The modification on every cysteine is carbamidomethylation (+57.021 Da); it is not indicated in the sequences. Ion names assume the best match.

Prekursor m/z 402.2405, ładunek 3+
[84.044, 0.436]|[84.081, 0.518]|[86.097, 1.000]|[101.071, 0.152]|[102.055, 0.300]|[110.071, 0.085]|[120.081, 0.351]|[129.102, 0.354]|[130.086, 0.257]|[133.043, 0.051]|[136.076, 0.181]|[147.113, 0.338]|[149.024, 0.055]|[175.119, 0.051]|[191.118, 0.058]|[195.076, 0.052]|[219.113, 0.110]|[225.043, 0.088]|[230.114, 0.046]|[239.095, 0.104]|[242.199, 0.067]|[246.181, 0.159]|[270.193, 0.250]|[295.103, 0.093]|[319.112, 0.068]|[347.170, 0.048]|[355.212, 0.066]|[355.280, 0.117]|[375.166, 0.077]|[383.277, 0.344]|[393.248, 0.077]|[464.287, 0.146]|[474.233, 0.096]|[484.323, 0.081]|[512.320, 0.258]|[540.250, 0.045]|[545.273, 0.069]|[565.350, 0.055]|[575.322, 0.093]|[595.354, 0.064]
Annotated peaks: {"147.113": "y1 +K", "246.181": "y2 +V", "393.248": "y3 +F", "464.287": "y4 +A", "270.193": "b2 +RL", "383.277": "b3 +I", "512.320": "b4 +E", "129.102": "y1-H2O", "130.086": "y1-NH3", "575.322": "y5-NH3", "595.354": "b5-H2O", "242.199": "a2", "355.280": "a3", "484.323": "a4", "191.118": "int(AF-CO)", "219.113": "int(AF)", "230.114": "int(TQ)", "347.170": "int(QAF)", "84.044": "immonium E-H2O", "84.081": "immonium K-NH3", "86.097": "immonium L/I", "101.071": "immonium Q", "102.055": "immonium E", "120.081": "immonium F"}
Candidate: RLIETQAFVK 99%
Monoisotopic mass: 1203.6976 Da
Bonds covered: 7 of 9
Protein: Methyl-accepting chemotaxis protein TlpB (tlpB, A0A7K1NYX8)
Organism: Helicobacter pylori
Observed mass: 1203.700 Da
Order not fixed by the main ion series: R1-L2, T5-Q6

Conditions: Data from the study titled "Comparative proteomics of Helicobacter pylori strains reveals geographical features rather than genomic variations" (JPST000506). Experimental condition: organism: Helicobacter pylori. Peptides were produced with trypsin as the protease.